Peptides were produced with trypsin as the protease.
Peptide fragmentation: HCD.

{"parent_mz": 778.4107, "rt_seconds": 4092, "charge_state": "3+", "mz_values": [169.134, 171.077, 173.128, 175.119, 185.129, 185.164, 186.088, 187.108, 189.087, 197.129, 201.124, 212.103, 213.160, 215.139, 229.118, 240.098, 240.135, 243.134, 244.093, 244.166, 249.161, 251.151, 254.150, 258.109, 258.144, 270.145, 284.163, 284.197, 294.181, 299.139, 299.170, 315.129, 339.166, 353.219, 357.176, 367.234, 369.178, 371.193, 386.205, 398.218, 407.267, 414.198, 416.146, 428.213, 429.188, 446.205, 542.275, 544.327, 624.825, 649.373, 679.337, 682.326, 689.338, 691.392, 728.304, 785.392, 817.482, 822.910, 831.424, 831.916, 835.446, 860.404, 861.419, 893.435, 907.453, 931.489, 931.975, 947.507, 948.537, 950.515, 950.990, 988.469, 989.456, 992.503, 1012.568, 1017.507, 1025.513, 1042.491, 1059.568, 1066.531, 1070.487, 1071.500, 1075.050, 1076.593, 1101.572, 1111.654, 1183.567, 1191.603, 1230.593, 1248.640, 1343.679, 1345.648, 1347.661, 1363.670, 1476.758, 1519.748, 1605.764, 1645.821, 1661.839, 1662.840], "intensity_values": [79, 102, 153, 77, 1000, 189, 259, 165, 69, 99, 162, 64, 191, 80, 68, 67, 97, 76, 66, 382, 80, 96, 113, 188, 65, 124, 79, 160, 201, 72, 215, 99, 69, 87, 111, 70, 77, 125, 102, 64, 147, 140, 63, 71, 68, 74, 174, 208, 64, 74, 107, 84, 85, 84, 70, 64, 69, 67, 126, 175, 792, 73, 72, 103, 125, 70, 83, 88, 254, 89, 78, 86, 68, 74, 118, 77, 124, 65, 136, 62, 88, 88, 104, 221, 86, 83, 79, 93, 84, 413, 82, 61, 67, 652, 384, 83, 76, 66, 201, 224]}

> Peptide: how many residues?
22 amino acid residues.

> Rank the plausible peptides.
AIVSTSLGQIDGDQIGSFHLFK
Estimated confidence: firm

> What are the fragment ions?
{"294.18": "y2", "407.27": "y3", "544.33": "y4", "691.39": "y5", "835.45": "y7", "948.54": "y8", "1076.59": "y9", "1191.60": "y10", "1248.64": "y11", "624.83": "y11 2+", "1363.67": "y12", "682.33": "y12 2+", "1476.76": "y13", "1661.84": "y15", "831.42": "y15 2+", "931.49": "y17 2+", "1025.51": "y19 2+", "1075.05": "y20 2+", "185.13": "b2", "284.20": "b3", "1059.57": "y9-NH3", "1345.65": "y12-H2O", "822.91": "y15-NH3 2+", "1066.53": "y20-NH3 2+", "353.22": "b4-H2O", "171.08": "int ST-H2O", "173.13": "int SL-CO", "185.16": "int IV-CO", "186.09": "int GQ", "187.11": "int VS", "189.09": "int ST", "201.12": "int SL", "213.16": "int IV", "229.12": "int ID", "240.14": "int SLG-H2O", "244.09": "int DQ", "251.15": "int HL", "258.14": "int SLG", "299.17": "int LGQ", "357.18": "int QID", "386.21": "int SLGQ", "398.22": "int FHL", "414.20": "int GQID", "416.15": "int DGDQ", "429.19": "int GSFH", "1662.84": "y15 isotope"}

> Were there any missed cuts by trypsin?
Count: 0.

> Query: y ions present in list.
y2, y3, y4, y5, y7, y8, y9, y10, y11, y12, y13, y15, y17, y19 and y20.

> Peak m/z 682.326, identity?
That's y12 2+ at m/z 682.326, in other words the last 12 residues (DGDQIGSFHLFK), charge 2+.

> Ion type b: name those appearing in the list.
b2 and b3.